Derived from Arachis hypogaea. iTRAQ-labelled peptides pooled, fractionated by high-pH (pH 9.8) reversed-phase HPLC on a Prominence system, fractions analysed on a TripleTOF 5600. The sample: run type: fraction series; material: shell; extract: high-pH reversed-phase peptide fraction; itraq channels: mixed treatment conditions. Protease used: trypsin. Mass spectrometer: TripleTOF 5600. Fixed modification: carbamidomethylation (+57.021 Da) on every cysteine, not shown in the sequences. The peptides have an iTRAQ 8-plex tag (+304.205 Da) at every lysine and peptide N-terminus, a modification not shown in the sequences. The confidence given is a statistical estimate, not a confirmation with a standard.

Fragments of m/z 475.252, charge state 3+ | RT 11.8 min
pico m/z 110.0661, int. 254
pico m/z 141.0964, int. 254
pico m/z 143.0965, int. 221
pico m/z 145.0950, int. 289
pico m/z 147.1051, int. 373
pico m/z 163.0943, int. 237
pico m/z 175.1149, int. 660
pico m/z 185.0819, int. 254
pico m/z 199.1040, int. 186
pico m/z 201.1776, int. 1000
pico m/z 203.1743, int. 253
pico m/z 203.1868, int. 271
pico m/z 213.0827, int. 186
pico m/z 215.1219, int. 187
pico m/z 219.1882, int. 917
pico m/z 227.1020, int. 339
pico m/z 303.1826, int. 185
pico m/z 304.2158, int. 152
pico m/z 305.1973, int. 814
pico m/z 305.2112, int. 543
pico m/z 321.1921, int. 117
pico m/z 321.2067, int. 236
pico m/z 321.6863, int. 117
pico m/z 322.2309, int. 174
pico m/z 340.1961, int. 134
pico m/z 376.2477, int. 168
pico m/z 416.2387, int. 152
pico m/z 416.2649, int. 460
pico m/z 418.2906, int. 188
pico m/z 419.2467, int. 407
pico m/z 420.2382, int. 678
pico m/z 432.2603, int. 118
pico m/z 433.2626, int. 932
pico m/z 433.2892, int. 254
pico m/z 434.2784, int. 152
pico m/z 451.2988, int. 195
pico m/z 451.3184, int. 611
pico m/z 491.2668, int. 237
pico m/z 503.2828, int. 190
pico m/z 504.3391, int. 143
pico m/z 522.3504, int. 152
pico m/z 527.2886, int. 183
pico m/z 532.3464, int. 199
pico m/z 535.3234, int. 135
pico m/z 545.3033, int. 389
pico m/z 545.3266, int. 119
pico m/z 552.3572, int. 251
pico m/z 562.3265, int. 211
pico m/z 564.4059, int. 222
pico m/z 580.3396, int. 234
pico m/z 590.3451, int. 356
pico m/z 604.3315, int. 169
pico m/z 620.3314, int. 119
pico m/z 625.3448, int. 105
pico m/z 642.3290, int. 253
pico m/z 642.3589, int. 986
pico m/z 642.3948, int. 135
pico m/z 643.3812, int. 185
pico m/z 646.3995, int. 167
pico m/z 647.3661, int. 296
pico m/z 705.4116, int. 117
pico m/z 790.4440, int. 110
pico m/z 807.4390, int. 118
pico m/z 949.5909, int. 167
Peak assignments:
m/z 303.1826: y2
m/z 416.2649: y3
m/z 545.3033: y4
m/z 642.3589: y5
m/z 321.6863: y5++
m/z 433.2626: b1
m/z 580.3396: b2
m/z 527.2886: y4-H2O
m/z 562.3265: b2-H2O
m/z 305.2112: intact tag
Candidate: QFSDPELQR - 99%
Modified residues: only the fixed ones
Formula: C55[13C]7H98N17[15N]O20
Monoisotopic mass: 1422.7410 Da
Explained intensity: 23%
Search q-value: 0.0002
Organism: Arachis hypogaea
Order taken from the database: S3-D4, Q8-R9